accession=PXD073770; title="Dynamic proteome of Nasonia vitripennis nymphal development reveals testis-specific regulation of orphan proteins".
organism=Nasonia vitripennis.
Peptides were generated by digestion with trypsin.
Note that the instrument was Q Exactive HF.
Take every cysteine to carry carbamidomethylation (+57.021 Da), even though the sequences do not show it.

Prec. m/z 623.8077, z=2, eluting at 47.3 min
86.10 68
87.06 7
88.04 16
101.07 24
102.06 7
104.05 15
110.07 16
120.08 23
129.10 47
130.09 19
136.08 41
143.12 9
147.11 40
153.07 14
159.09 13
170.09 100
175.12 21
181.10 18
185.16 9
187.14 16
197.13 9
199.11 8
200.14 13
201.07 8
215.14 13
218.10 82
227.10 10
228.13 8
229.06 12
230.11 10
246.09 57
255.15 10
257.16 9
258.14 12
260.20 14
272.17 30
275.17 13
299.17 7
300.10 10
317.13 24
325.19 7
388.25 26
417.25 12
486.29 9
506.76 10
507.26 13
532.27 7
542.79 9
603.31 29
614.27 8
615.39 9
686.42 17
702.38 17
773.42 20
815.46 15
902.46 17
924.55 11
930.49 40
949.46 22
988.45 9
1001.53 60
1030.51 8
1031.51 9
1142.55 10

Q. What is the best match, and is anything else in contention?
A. NMADEANILQK
Est. probability: 0.99

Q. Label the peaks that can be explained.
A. a2 (218.10); immonium L/I (86.10); y9 (1001.53); b2 (246.09); y1-H2O (129.10); y1 (147.11); y8 (930.49); y3 (388.25); immonium Q (101.07); b3 (317.13); y1-NH3 (130.09); y6 (686.42); immonium D (88.04); immonium M (104.05); y7 (815.46); y2 (275.17); int. NI-CO (200.14); b2-NH3 (229.06); y2-NH3 (258.14); b3-NH3 (300.10); y2-H2O (257.16); int. NI (228.13); a1 (87.06); immonium E (102.06); int. ANI (299.17)
Further peaks fit a co-eluting peptide: LTQEAVADLER (2+, m/z 622.83): y1 (175.12); b2 (215.14); y3 (417.25); y4 (532.27); y5 (603.31); y6 (702.38); y7 (773.42); y8 (902.46); y9 (1030.51)